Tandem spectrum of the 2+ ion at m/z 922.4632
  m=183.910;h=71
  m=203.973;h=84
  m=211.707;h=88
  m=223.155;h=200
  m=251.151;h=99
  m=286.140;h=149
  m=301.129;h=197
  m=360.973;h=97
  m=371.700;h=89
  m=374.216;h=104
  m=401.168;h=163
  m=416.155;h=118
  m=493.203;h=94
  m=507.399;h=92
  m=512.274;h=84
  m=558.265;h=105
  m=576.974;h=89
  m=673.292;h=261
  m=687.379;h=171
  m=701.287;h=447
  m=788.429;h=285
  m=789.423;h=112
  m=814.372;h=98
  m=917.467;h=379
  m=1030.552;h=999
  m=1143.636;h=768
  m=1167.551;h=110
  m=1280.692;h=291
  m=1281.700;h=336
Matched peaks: y_3 at 374.216 | y_6 at 687.379 | y_7 at 788.429 | y_8 at 917.467 | y_9 at 1030.552 | y_10 at 1143.636 | y_11 at 1280.692 | b_3 at 286.140 | b_4 at 401.168 | b_6 at 701.287 | b_7 at 814.372 | a_6 at 673.292 | int(HI-CO) at 223.155 | int(HI) at 251.151 | int(YH) at 301.129 | int(DYH) at 416.155 | y_11 isotope at 1281.700
Possible sequences:
#1 DGLDYHILETALEQAR | 99%
Modifications: none
Elemental formula: C80H126N22O28
Precursor error: +0.4 ppm
Share of listed intensity explained: 82%
Cleavages seen: 9 of 15
Protein's organism: Chlorobaculum tepidum
Precursor neutral mass: 1842.912 Da
Specificity: one end was not made by the enzyme
Residues whose order the peaks leave open: D1-L3, A11-E13, Q14-R16

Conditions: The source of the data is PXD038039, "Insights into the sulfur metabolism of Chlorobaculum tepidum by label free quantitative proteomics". Sample organism: Chlorobaculum tepidum TLS. The protein sample was treated with trypsin for digestion. Ions fragmented via HCD.